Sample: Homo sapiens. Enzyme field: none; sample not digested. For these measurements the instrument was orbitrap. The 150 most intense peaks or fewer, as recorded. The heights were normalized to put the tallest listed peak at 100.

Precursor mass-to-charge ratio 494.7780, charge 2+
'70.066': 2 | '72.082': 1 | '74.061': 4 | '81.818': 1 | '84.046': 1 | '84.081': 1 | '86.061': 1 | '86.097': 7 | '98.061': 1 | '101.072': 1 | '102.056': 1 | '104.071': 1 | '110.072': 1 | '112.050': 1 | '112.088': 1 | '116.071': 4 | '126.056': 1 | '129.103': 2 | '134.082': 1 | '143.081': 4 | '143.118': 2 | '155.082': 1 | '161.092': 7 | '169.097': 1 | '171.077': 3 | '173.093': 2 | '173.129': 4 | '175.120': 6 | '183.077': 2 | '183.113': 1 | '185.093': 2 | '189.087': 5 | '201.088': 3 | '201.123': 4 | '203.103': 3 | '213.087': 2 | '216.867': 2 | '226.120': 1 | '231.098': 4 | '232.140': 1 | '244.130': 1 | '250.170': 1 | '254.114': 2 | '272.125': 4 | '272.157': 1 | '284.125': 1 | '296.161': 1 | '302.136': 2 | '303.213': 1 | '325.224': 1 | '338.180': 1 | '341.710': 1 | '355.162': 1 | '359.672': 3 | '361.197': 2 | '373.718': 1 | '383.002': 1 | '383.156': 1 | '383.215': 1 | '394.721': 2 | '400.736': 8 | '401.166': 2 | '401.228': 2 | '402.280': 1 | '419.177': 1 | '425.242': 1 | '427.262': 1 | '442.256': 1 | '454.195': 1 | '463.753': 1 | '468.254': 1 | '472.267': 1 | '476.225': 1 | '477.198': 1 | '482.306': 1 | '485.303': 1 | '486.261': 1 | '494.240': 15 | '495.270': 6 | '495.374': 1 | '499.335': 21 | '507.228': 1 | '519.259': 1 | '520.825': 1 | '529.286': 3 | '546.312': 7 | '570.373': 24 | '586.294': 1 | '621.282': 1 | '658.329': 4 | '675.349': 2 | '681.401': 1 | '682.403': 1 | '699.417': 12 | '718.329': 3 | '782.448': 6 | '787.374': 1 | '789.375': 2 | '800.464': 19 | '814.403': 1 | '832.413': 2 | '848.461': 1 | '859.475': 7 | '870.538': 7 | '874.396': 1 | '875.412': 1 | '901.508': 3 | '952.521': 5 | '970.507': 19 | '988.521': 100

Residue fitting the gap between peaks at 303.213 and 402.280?
A difference of 99.067 is observed; it matches valine (V), residue mass 99.068.

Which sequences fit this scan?
- STTEAPVKR - 0.90

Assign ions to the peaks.
ion	m/z
y1	175.120
y2	303.213
y3	402.280
y4	499.335
y4^2	250.170
y5	570.373
y6	699.417
y7	800.464
y7^2	400.736
y8	901.508
b2	189.087
b4	419.177
y4-17	482.306
y6-18	681.401
y7-18	782.448
y8-18^2	442.256
b2-18	171.077
b3-18	272.125
b4-18	401.166
a2	161.092
precursor-17^2	486.261
int. TEA-18	284.125
int. TEA	302.136
int. PVK	325.224
Imm-P	70.066
Imm-V	72.082
Imm-T	74.061
Imm-E-18	84.046
Imm-K-17	84.081
Imm-E	102.056
Imm-R-17	112.088
y6-18 iso1	682.403

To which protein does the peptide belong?
RNA-binding protein FXR2 (FXR2, P51116), residues 182 to 190.

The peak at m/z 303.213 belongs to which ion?
Assignment for m/z 303.213: y2, i.e. the last 2 residues (KR), charge 1+.

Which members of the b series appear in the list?
b2 and b4.

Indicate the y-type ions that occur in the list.
y1, y2, y3, y4, y5, y6, y7 and y8.